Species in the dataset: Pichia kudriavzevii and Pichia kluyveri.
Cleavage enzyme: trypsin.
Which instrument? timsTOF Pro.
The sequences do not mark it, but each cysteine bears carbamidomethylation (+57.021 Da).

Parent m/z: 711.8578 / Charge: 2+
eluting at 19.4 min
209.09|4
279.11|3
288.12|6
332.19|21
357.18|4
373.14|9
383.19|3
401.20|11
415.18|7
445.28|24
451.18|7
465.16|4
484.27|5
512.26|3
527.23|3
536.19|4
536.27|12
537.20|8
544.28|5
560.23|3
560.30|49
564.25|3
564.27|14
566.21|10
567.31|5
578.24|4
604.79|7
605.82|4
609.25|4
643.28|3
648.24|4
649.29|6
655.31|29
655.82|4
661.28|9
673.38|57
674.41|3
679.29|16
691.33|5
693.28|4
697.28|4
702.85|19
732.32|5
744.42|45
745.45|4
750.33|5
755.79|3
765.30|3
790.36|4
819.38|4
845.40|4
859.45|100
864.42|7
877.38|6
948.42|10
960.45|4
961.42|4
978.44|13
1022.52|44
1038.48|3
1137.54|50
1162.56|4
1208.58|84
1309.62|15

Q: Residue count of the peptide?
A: It has 13 residues.

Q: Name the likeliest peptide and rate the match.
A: LTADYDALDIANK
Estimated probability: 0.99

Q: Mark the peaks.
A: y3 332.19, b4-H2O 383.19, b4 401.20, int DALD 415.18, y4 445.28, int TADY 451.18, int ADYD 465.16, a5 536.27, y5 560.30, b5 564.27, y11++ 604.79, y12++ 655.31, b6-H2O 661.28, y6 673.38, b6 679.29, parent-H2O++ 702.85, b7-H2O 732.32, y7 744.42, b7 750.33, b8-H2O 845.40, y8 859.45, b9 978.44, y9 1022.52, y10 1137.54, b11 1162.56, y11 1208.58, y12 1309.62